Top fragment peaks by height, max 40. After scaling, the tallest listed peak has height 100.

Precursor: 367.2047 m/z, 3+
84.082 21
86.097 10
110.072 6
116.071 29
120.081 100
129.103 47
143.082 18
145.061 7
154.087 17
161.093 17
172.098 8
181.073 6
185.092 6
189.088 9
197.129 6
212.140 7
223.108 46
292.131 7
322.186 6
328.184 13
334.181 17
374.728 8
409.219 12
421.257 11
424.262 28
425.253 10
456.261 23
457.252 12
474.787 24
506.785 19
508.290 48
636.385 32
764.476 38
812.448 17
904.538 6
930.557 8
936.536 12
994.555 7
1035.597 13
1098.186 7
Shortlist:
  STM(ox)KKSFRV (99%)
Molecular formula: C47H82N14O14S; Calculated mass: 1098.5856 Da; Precursor mass error: +6.1 ppm; Matched intensity: 51%; Bonds covered: 6 of 8; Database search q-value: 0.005; Protein match: Heterochromatin protein 1-binding protein 3 (HP1BP3, Q5SSJ5); Position in protein: 543-551; Neutral mass: 1098.592 Da
Ion assignments:
84.082 21 imm(K-NH3)
86.097 10 ?
110.072 6 ?
116.071 29 ?
120.081 100 imm(F)
129.103 47 ?
143.082 18 ?
145.061 7 ?
154.087 17 ?
161.093 17 a2
172.098 8 ?
181.073 6 ?
185.092 6 ?
189.088 9 b2
197.129 6 ?
212.140 7 ?
223.108 46 ?
292.131 7 ?
322.186 6 ?
328.184 13 ?
334.181 17 ?
374.728 8 ?
409.219 12 ?
421.257 11 y3
424.262 28 y7-CH4SO²⁺
425.253 10 ?
456.261 23 y7²⁺
457.252 12 ?
474.787 24 y8-CH4SO²⁺
506.785 19 y8²⁺
508.290 48 y4
636.385 32 y5
764.476 38 y6
812.448 17 ?
904.538 6 ?
930.557 8 ?
936.536 12 ?
994.555 7 y8-H2O
1035.597 13 ?
1098.186 7 ?

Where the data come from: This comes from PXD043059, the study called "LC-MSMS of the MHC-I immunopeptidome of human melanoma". The sample comes from Homo sapiens. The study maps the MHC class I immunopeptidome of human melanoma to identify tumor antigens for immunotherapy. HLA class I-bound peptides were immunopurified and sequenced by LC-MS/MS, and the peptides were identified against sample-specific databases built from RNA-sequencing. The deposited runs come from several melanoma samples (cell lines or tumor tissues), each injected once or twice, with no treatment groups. Sample details: extract: MHC class I immunoprecipitated peptides. No protease step here; the peptides were measured undigested. The mass spectrometer used for acquisition was orbitrap.